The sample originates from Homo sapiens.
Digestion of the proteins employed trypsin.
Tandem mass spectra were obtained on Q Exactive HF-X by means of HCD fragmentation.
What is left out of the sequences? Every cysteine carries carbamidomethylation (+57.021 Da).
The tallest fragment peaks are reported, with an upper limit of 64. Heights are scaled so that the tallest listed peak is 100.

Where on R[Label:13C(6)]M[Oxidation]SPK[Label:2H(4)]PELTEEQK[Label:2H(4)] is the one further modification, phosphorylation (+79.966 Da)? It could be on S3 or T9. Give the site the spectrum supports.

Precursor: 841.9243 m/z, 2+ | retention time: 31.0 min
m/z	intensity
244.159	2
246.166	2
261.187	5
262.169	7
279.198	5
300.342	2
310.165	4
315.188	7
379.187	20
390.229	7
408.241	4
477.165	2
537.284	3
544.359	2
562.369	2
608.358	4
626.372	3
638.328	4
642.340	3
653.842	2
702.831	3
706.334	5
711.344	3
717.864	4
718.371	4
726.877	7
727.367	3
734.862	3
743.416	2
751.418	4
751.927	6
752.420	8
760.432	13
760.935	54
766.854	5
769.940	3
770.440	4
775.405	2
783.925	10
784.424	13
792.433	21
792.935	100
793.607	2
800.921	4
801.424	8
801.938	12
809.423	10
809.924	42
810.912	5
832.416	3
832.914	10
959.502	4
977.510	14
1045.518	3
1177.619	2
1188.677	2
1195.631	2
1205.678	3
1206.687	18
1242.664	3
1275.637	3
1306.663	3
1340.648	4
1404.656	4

b5 at 706.334, y8 at 977.510 and y10 at 1206.687 will fit S3 but will not fit T9. The site is S3, that is, R[Label:13C(6)]M[Oxidation]S[Phospho]PK[Label:2H(4)]PELTEEQK[Label:2H(4)].

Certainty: high, 99%
Matched peaks: y2 at 279.20; y3 at 408.24; y4 at 537.28; y5 at 638.33; y6 at 751.42; y8 at 977.51; y10 at 1206.69; b2 at 310.17; b3 at 477.17; b5 at 706.33; b8 at 1045.52; b11 at 1404.66; b11^2 at 702.83; b12^2 at 766.85; y2-H2O at 261.19; y2-NH3 at 262.17; y3-H2O at 390.23; y8-H2O at 959.50; y10-H2O at 1188.68; b2-CH4SO at 246.17; b3-H3PO4 at 379.19; b5-H3PO4 at 608.36; b5-CH4SO at 642.34; b11-CH4SO at 1340.65; b11-H3PO4^2 at 653.84; b12-H3PO4^2 at 717.86; prec-H3PO4^2 at 792.94; prec-CH4SO^2 at 809.92; prec-H2O^2 at 832.91; b12-H3PO4^2 M+1 at 718.37